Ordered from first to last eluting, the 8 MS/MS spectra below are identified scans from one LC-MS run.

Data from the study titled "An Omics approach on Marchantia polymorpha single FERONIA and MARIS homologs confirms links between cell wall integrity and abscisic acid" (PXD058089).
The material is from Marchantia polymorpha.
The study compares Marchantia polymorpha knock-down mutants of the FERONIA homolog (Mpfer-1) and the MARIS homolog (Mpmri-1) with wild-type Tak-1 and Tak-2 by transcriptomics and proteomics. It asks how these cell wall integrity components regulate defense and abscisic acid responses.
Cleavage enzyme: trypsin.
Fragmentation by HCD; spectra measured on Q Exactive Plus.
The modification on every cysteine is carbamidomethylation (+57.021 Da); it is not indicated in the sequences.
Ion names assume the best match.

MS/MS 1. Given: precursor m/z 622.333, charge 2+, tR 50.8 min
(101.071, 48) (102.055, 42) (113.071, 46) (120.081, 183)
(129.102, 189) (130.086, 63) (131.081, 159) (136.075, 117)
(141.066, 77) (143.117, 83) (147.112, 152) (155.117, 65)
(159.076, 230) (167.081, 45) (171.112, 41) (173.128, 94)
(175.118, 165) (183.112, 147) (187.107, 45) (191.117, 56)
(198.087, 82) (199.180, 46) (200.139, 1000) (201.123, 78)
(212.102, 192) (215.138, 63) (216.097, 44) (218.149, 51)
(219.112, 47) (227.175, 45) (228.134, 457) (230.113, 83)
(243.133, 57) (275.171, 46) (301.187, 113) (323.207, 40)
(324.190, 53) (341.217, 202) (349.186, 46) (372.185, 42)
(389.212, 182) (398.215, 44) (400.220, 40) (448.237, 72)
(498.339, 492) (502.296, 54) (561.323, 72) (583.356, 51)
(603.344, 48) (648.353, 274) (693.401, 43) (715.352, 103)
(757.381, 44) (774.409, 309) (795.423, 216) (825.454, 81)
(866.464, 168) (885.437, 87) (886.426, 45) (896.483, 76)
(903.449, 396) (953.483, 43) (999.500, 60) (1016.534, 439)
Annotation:
y1 147.11
y2 275.17
y3 389.21
y4 502.30
y5 603.34
y7 774.41
y8 903.45
y9 1016.53
b2 228.13
b3 341.22
y1-H2O 129.10
y1-NH3 130.09
y3-NH3 372.19
y7-NH3 757.38
y8-H2O 885.44
y8-NH3 886.43
y9-NH3 999.50
b3-H2O 323.21
b3-NH3 324.19
a2 200.14
internal-NT-H2O 198.09
internal-LL-CO 199.18
internal-TL 215.14
internal-NT 216.10
internal-LL 227.18
internal-LE 243.13
imm(Q) 101.07
imm(E) 102.06
Peptide: NLLEGNTLNQK, probable

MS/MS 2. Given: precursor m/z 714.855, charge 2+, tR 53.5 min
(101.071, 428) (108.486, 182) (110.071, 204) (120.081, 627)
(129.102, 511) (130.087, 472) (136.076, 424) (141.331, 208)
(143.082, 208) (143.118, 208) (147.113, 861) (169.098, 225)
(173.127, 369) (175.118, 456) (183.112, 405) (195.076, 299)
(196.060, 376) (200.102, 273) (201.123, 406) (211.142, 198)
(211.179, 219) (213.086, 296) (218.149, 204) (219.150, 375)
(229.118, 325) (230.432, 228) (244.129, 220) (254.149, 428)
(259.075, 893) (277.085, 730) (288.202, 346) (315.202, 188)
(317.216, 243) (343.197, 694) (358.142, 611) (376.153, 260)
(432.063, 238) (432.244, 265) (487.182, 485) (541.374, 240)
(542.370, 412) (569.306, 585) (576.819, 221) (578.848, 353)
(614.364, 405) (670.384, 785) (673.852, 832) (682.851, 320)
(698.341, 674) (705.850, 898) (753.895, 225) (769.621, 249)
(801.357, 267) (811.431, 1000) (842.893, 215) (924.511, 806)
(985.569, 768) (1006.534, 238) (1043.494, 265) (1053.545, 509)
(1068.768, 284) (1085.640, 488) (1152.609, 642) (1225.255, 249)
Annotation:
y1 147.11
y3 317.22
y4 432.24
y5 569.31
y6 698.34
y7 811.43
y8 924.51
y9 1053.55
y10 1152.61
y10 2+ 576.82
b2 277.09
b3 376.15
y1-H2O 129.10
y1-NH3 130.09
b2-CH4SO 213.09
b2-H2O 259.08
b3-H2O 358.14
b4-H2O 487.18
prec-CH4SO 2+ 682.85
prec-H2O 2+ 705.85
imm(H) 110.07
Peptide: EM[+15.9949]VELLEHDAVK, secure

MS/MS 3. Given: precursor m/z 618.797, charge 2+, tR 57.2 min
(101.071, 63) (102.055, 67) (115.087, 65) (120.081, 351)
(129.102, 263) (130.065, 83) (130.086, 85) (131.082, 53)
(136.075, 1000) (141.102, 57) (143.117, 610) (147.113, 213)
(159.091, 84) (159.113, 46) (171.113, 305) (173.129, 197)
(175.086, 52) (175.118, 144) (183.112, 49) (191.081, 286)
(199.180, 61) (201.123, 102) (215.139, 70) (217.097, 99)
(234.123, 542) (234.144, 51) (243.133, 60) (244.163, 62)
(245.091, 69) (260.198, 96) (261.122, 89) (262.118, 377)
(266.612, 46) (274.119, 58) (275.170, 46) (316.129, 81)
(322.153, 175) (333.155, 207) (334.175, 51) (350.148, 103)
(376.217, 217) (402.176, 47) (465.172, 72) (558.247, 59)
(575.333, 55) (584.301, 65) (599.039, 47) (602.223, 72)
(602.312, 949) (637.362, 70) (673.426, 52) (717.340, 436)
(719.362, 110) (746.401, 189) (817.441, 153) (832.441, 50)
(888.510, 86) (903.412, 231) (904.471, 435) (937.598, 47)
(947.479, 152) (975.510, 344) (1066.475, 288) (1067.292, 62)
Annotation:
y1 147.11
y2 275.17
y3 376.22
y5 602.31
y6 717.34
y7 903.41
y8 1066.48
b2 171.11
b3 334.18
y1-H2O 129.10
y1-NH3 130.09
y5-H2O 584.30
a2 143.12
internal-YW-CO 322.15
internal-YW 350.15
internal-YWD 465.17
imm(Q) 101.07
imm(E) 102.06
imm(Y) 136.08
imm(W) 159.09
Peptide: AVYWDPETQK, secure

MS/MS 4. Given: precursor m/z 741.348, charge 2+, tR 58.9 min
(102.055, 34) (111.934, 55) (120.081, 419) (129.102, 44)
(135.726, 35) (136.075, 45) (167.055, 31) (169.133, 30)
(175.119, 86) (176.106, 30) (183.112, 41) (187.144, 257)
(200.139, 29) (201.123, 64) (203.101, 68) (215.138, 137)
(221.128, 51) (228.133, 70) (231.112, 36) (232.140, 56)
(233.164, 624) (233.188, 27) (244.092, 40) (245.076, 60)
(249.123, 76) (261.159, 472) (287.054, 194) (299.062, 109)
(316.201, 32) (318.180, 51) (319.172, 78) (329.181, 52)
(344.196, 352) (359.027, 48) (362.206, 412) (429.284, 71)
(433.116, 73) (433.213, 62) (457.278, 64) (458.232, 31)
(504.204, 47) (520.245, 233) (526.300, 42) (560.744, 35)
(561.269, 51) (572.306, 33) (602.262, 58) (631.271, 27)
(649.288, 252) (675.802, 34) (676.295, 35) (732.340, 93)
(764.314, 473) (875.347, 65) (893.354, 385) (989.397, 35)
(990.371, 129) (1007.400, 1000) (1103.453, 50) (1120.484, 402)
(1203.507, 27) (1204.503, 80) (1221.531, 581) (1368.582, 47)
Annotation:
y1 175.12
y2 232.14
y3 319.17
y4 433.21
y5 520.25
y6 649.29
y7 764.31
y8 893.35
y9 1007.40
y9 2+ 504.20
y10 1120.48
y10 2+ 560.74
y11 1221.53
b2 261.16
b3 362.21
y6-H2O 631.27
y8-H2O 875.35
y9-H2O 989.40
y9-NH3 990.37
y10-NH3 1103.45
y11-NH3 1204.50
y11-H2O 2+ 602.26
y12-H2O 2+ 675.80
y12-NH3 2+ 676.30
b3-H2O 344.20
b4-H2O 457.28
b5-NH3 572.31
a2 233.16
prec-H2O 2+ 732.34
internal-TL-CO 187.14
internal-LN-CO 200.14
internal-TL 215.14
internal-FT-CO 221.13
internal-LN 228.13
internal-FT-H2O 231.11
internal-NE 244.09
internal-ED 245.08
internal-FT 249.12
internal-TLN 329.18
imm(E) 102.06
imm(F) 120.08
Peptide: LFTLNEDESNSGR, secure

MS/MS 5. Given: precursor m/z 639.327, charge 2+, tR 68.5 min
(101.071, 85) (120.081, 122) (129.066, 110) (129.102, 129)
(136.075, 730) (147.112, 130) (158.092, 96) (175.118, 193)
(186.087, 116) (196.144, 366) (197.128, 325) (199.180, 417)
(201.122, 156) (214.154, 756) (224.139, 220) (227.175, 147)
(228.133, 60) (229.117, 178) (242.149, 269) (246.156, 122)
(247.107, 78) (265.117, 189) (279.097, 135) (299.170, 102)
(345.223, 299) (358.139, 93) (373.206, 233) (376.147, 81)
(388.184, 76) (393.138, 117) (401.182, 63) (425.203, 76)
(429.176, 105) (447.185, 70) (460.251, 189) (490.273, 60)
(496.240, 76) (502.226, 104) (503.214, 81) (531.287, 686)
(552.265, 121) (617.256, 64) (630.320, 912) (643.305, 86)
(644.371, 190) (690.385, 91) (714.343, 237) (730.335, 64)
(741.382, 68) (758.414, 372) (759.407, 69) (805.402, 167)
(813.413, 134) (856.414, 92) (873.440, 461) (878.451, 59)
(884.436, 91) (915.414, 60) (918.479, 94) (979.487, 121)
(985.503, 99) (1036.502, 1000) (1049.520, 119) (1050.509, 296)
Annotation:
y1 175.12
y2 246.16
y3 345.22
y4 460.25
y5 531.29
y6 644.37
y7 758.41
y8 873.44
y9 1036.50
b2 242.15
y1-NH3 158.09
y7-NH3 741.38
y8-NH3 856.41
b2-H2O 224.14
b3-NH3 388.18
b4-H2O 502.23
b4-NH3 503.21
b5-NH3 617.26
b6-NH3 730.34
b8-H2O 915.41
a1 101.07
a2 214.15
prec-H2O 2+ 630.32
internal-NI 228.13
internal-YD 279.10
internal-NIA 299.17
internal-YDN 393.14
imm(Y) 136.08
Peptide: QIYDNIADVAR, secure
Looks chimeric with: EYTAVAFAYDK/2 at m/z 639.30, with y1 147.11, y3 425.20, y4 496.24, y5 643.31, y6 714.34, y7 813.41

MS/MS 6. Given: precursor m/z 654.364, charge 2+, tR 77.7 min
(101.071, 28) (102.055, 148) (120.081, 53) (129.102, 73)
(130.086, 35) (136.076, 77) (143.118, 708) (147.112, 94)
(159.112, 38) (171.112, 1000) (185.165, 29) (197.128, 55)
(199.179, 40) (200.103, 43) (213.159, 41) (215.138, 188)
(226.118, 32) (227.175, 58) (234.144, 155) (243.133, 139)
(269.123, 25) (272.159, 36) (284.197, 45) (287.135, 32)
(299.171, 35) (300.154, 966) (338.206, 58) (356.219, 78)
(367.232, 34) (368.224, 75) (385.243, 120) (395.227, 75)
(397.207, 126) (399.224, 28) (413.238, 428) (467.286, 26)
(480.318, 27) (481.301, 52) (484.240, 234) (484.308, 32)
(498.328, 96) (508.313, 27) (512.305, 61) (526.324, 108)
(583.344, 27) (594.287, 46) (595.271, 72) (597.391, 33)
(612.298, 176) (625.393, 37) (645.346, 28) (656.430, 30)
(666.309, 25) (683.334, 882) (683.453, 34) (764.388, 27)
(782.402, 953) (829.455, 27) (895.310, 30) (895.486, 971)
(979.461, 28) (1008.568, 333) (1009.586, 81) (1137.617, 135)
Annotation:
y1 147.11
y2 234.14
y3 397.21
y4 484.24
y5 612.30
y6 683.33
y7 782.40
y8 895.49
y9 1008.57
y10 1137.62
b2 171.11
b3 300.15
b4 413.24
b5 526.32
b6 625.39
y1-H2O 129.10
y1-NH3 130.09
y5-H2O 594.29
y5-NH3 595.27
y6-NH3 666.31
y7-H2O 764.39
b4-H2O 395.23
b5-H2O 508.31
a2 143.12
a3 272.16
a4 385.24
a5 498.33
a6 597.39
internal-LV-CO 185.17
internal-IL-CO 199.18
internal-AQ 200.10
internal-LV 213.16
internal-LE-CO 215.14
internal-IL 227.18
internal-LE 243.13
internal-AQS-H2O 269.12
internal-LVA 284.20
internal-AQS 287.14
internal-VAQ 299.17
internal-LEI-H2O 338.21
internal-LEI 356.22
imm(Q) 101.07
imm(E) 102.06
imm(Y) 136.08
Peptide: GLEILVAQSYSK, secure

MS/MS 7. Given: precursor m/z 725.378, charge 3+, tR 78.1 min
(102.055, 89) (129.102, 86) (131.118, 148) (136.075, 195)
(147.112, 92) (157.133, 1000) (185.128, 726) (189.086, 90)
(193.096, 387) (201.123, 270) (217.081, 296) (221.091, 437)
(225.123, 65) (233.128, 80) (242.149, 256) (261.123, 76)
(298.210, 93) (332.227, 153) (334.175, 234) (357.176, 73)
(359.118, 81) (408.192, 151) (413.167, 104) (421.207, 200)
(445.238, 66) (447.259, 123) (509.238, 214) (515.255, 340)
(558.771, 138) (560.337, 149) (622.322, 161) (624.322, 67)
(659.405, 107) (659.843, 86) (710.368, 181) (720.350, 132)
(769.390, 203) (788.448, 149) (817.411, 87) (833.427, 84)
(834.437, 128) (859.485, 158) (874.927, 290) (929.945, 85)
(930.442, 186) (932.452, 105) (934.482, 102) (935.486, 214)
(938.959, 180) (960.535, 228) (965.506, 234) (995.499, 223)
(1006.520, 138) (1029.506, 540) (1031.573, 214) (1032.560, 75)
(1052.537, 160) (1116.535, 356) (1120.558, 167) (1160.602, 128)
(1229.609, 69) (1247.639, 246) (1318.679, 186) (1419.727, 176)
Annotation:
y1 147.11
y3 332.23
y4 447.26
y5 560.34
y6 659.41
y7 788.45
y8 859.49
y9 960.54
y10 1031.57
y11 1160.60
y12 1247.64
y12 2+ 624.32
y13 1318.68
y13 2+ 659.84
y14 1419.73
y14 2+ 710.37
y16 2+ 817.41
y17 2+ 874.93
y18 2+ 938.96
y19 2+ 995.50
b2 185.13
b3 298.21
y1-H2O 129.10
y18-H2O 2+ 929.95
y18-NH3 2+ 930.44
a2 157.13
internal-SE-CO 189.09
internal-VT 201.12
internal-SE 217.08
internal-LQ 242.15
internal-LQD 357.18
internal-QDD 359.12
imm(E) 102.06
Peptide: AILQDDVTASEATAEVIDGKK, secure

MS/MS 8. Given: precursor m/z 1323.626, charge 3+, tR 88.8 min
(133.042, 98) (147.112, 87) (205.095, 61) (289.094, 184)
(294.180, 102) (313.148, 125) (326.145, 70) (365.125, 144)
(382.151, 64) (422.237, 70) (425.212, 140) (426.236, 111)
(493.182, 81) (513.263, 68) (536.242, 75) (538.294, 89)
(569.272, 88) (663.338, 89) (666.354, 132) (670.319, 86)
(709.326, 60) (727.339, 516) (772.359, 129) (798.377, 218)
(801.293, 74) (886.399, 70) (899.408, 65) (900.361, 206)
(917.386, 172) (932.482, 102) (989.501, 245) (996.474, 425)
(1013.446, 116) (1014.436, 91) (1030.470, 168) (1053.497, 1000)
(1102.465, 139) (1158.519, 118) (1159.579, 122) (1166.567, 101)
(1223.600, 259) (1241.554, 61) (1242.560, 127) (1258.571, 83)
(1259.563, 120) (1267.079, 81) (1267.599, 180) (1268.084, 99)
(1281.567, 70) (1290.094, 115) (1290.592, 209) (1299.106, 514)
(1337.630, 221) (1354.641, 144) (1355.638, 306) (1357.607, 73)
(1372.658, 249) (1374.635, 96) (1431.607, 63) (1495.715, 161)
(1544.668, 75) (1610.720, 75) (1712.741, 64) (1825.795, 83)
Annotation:
y1 147.11
y2 294.18
y3 422.24
y4 569.27
y5 670.32
y6 727.34
y7 798.38
y9 996.47
y10 1053.50
y11 1166.57
y12 1223.60
y13 1337.63
y15 1495.72
y16 1610.72
y26 2+ 1299.11
y27 2+ 1355.64
b2 205.10
b3 365.13
b4 493.18
b8 917.39
b9 1030.47
b10 1158.52
b11 1259.56
b12 1372.66
y6-CH4SO 663.34
y6-H2O 709.33
y9-CH4SO 932.48
y10-CH4SO 989.50
y26-H2O 2+ 1290.09
y26-NH3 2+ 1290.59
b7-NH3 801.29
b8-NH3 900.36
b9-NH3 1013.45
b11-H2O 1241.55
b11-NH3 1242.56
b12-H2O 1354.64
internal-CQ 289.09
internal-PSGA 313.15
internal-PNN 326.15
internal-PNNV 425.21
internal-PSGALS 513.26
internal-PNNVL 538.29
internal-PNNVLQ 666.35
imm(C(cam)) 133.04
Peptide: GFCQPNNVLQTLPSGALSCVNTDGTNGLGPTAGTM[+15.9949]QFK, secure